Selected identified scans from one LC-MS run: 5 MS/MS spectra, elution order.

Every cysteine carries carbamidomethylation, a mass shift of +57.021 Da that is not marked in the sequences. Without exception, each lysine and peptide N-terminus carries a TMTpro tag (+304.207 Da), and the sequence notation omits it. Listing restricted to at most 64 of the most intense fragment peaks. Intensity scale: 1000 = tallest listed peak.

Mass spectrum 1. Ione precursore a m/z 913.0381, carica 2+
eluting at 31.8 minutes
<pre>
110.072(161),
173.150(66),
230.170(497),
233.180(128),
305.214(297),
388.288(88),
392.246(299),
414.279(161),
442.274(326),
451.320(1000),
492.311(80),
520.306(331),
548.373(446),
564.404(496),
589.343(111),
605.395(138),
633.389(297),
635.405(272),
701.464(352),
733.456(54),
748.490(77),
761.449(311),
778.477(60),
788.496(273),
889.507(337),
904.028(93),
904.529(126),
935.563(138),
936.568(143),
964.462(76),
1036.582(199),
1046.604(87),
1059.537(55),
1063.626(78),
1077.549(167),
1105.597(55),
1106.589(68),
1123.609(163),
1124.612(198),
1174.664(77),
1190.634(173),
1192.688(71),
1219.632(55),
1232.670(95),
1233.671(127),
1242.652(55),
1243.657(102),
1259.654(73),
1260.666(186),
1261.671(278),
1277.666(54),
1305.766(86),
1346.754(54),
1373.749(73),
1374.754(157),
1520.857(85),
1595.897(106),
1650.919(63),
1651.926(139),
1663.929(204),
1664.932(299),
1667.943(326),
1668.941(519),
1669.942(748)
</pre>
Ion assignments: 110.072 (imm(H)), 305.214 (tag ion), 392.246 (b_1), 451.320 (y_1), 492.311 (a_2), 520.306 (b_2), 564.404 (y_2), 605.395 (a_3), 633.389 (b_3), 701.464 (y_3), 733.456 (a_4), 761.449 (b_4), 788.496 (y_4), 889.507 (b_5), 904.028 (p-NH3++), 904.529 (p-NH3++ isotope), 935.563 (y_5), 936.568 (y_5 isotope), 1036.582 (b_6), 1046.604 (y_6-NH3), 1063.626 (y_6), 1105.597 (b_7-H2O), 1106.589 (b_7-NH3), 1123.609 (b_7), 1124.612 (b_7 isotope), 1174.664 (y_7-NH3), 1232.670 (a_8), 1233.671 (a_8 isotope), 1242.652 (b_8-H2O), 1243.657 (b_8-H2O isotope), 1260.666 (b_8), 1261.671 (b_8 isotope), 1373.749 (b_9), 1374.754 (b_9 isotope)
Sequences that fit:
* SQLQQFSHIK with an M+1 precursor (confidence 99%)
Mods: only the fixed ones; Explained intensity: 55%; Bond coverage: 9 of 9; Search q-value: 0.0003; Protein match: Zinc finger CCCH domain-containing protein 4 (ZC3H4, Q9UPT8); Protein positions: 954-963

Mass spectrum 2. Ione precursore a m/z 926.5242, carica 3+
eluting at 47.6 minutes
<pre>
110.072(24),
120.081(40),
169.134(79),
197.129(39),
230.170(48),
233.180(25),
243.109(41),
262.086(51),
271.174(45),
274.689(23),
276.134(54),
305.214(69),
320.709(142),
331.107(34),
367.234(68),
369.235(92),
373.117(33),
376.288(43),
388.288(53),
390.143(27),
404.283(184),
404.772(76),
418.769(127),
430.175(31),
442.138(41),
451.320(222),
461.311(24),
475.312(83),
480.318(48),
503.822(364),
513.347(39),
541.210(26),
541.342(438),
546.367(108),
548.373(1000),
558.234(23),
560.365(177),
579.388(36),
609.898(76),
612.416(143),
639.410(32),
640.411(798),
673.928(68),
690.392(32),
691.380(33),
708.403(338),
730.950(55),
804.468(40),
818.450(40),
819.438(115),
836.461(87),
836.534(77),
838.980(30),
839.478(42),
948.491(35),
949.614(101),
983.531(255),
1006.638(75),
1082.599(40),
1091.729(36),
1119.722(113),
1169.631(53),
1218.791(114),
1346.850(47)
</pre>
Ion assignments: 110.072 (imm(H)), 120.081 (imm(F)), 169.134 (internal VP-CO), 197.129 (internal VP), 243.109 (internal QN), 262.086 (internal NM(+15.99)), 271.174 (b_2++), 274.689 (y_2++), 276.134 (internal FQ), 305.214 (tag ion), 320.709 (b_3++), 367.234 (internal PVLG), 369.235 (b_4++), 376.288 (a_1), 390.143 (internal QNM(+15.99)), 404.283 (b_1), 418.769 (b_5++), 451.320 (y_1), 475.312 (b_6++), 480.318 (internal PVLGL), 503.822 (b_7++), 513.347 (a_2), 541.342 (b_2), 548.373 (y_2), 560.365 (b_8++), 579.388 (internal PVLGLV), 609.898 (b_9++), 612.416 (a_3), 640.411 (b_3), 673.928 (b_10++), 690.392 (y_3-H2O), 691.380 (y_3-NH3), 708.403 (y_3), 730.950 (b_11++), 804.468 (b_12++), 818.450 (y_4-H2O), 819.438 (y_4-NH3), 836.461 (y_4), 836.534 (b_5), 838.980 (b_13-H2O++), 839.478 (b_13-NH3++), 949.614 (b_6), 983.531 (y_5), 1006.638 (b_7), 1082.599 (y_6), 1091.729 (a_8), 1119.722 (b_8), 1169.631 (y_7), 1218.791 (b_9), 1346.850 (b_10)
Sequences that fit:
* VHVPVLGLVQNM(+15.99)SVFQCPK with an M+1 precursor (confidence 99%)
Mods: oxidation on M12; Explained intensity: 92%; Bond coverage: 18 of 18; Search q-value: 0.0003; Protein match: Iron-sulfur cluster transfer protein NUBPL (NUBPL, Q8TB37); Protein positions: 228-246

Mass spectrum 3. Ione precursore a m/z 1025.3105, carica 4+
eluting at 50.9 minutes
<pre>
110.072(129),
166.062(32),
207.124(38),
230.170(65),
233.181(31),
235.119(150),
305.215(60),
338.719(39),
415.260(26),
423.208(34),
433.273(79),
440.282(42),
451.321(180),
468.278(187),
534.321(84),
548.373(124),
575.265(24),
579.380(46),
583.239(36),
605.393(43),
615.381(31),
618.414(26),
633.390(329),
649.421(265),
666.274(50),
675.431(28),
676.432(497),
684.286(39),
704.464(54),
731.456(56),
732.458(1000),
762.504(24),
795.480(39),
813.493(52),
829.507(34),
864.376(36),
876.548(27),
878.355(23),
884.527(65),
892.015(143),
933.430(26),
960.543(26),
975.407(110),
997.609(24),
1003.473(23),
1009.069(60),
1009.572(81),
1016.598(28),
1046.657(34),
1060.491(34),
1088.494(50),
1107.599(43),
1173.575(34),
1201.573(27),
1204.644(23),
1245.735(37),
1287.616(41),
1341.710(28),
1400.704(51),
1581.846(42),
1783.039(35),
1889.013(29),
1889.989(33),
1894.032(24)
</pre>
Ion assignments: 110.072 (imm(H)), 207.124 (internal PH-CO), 235.119 (internal PH), 305.215 (tag ion), 338.719 (y_3++), 423.208 (internal PPPM), 433.273 (b_1), 451.321 (y_1), 534.321 (b_2), 579.380 (y_2), 583.239 (internal PPPMC), 605.393 (a_3), 615.381 (b_3-H2O), 633.390 (b_3), 676.432 (y_3), 684.286 (internal PPPMCT), 704.464 (a_4), 732.458 (b_4), 795.480 (y_4-H2O), 813.493 (y_4), 829.507 (b_5), 884.527 (y_5), 892.015 (y_13++), 960.543 (y_14++), 997.609 (y_6), 1009.069 (y_15++), 1009.572 (y_15++ isotope), 1245.735 (y_8)
Sequences that fit:
* QTVVPPPMCTYQLLFPHPVNQVTFLAHPQK with an M+2 precursor (confidence 95%)
Mods: only the fixed ones; Explained intensity: 66%; Bond coverage: 15 of 29; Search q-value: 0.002; Protein match: Elongator complex protein 1 (ELP1, O95163); Protein positions: 406-435

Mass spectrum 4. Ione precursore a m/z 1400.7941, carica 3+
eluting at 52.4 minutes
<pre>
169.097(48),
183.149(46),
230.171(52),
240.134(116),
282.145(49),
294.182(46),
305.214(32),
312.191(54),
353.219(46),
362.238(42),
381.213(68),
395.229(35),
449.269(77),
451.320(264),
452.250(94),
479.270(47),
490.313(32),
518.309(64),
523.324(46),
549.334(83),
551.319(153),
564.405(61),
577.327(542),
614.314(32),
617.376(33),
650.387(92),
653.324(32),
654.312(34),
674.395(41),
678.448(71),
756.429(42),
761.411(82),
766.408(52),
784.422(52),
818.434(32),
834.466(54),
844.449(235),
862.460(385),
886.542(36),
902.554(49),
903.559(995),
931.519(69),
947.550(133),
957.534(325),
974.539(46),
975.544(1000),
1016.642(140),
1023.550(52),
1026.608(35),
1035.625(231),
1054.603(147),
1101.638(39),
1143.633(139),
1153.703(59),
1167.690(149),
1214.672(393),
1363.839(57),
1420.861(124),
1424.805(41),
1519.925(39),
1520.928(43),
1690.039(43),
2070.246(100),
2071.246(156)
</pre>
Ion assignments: 169.097 (internal PA), 240.134 (internal PAA), 282.145 (internal PPS), 294.182 (internal TIP-H2O), 305.214 (tag ion), 312.191 (internal TIP), 353.219 (internal IPAA), 362.238 (b_1), 381.213 (internal PPSV), 449.269 (b_2), 451.320 (y_1), 452.250 (internal PPSVA), 549.334 (a_3), 551.319 (internal PAAPLT), 564.405 (y_2), 577.327 (b_3), 614.314 (internal PLTTNS), 678.448 (y_3), 761.411 (b_5), 834.466 (a_6), 844.449 (b_6-H2O), 862.460 (b_6), 903.559 (y_5), 947.550 (a_7), 957.534 (b_7-H2O), 975.544 (b_7), 1016.642 (y_6), 1035.625 (y_17++), 1143.633 (b_9), 1153.703 (y_7), 1214.672 (b_10), 1363.839 (y_9), 1420.861 (y_10), 1424.805 (b_12), 1519.925 (y_11), 1520.928 (y_11 isotope), 1690.039 (y_13), 2070.246 (y_17), 2071.246 (y_17 isotope)
Sequences that fit:
* GSQPSTIPAAPLTTNSGLMPPSVAVVGPLHIPQNIK with an M+2 precursor (confidence 98%)
Mods: only the fixed ones; Explained intensity: 83%; Bond coverage: 20 of 35; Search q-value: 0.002; Protein match: Nuclear receptor coactivator 6 (NCOA6, Q14686); Protein positions: 1672-1707

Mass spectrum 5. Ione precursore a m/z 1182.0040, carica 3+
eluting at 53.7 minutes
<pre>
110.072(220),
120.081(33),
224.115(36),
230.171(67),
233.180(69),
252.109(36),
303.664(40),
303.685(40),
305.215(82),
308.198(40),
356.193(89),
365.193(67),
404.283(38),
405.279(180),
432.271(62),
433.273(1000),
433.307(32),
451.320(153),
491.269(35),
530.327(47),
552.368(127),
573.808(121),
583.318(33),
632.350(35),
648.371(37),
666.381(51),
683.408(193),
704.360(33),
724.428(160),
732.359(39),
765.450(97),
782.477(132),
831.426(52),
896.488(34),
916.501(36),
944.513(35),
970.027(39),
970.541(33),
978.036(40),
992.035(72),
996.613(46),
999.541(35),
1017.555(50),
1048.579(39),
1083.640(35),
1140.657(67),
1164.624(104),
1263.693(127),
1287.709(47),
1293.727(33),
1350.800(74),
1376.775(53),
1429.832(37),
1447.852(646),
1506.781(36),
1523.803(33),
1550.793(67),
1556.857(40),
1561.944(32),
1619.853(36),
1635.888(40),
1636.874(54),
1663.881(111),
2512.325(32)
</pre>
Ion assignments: 110.072 (imm(H)), 120.081 (imm(F)), 224.115 (internal NH-CO), 252.109 (internal NH), 305.215 (tag ion), 308.198 (internal LPP), 356.193 (internal LNQ), 365.193 (internal INH), 405.279 (a_1), 433.273 (b_1), 433.307 (y_1-H2O), 451.320 (y_1), 530.327 (b_2), 552.368 (y_2), 666.381 (y_3-NH3), 683.408 (y_3), 724.428 (y_11++), 765.450 (y_4-NH3), 782.477 (y_4), 916.501 (b_6), 992.035 (b_15++), 996.613 (y_6), 999.541 (b_7-H2O), 1017.555 (b_7), 1048.579 (b_16++), 1083.640 (y_7), 1140.657 (y_8), 1164.624 (b_8), 1263.693 (b_9), 1350.800 (y_10), 1376.775 (b_10), 1429.832 (y_11-H2O), 1447.852 (y_11)
Sequences that fit:
* QPPSTTTFVLNQINHLPPLGSTIVMTK with an M+1 precursor (confidence 99%)
Mods: only the fixed ones; Explained intensity: 74%; Bond coverage: 17 of 26; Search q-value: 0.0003; Protein match: Protein strawberry notch homolog 1 (SBNO1, A3KN83); Protein positions: 81-107

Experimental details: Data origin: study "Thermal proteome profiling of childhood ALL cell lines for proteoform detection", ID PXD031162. The sample originates from Homo sapiens. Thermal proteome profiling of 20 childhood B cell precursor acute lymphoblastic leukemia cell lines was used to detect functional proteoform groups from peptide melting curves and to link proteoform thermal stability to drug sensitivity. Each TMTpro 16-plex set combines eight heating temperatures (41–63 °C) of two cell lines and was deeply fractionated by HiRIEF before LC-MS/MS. Cleaved with trypsin. Data were collected with HCD fragmentation on Q Exactive HF.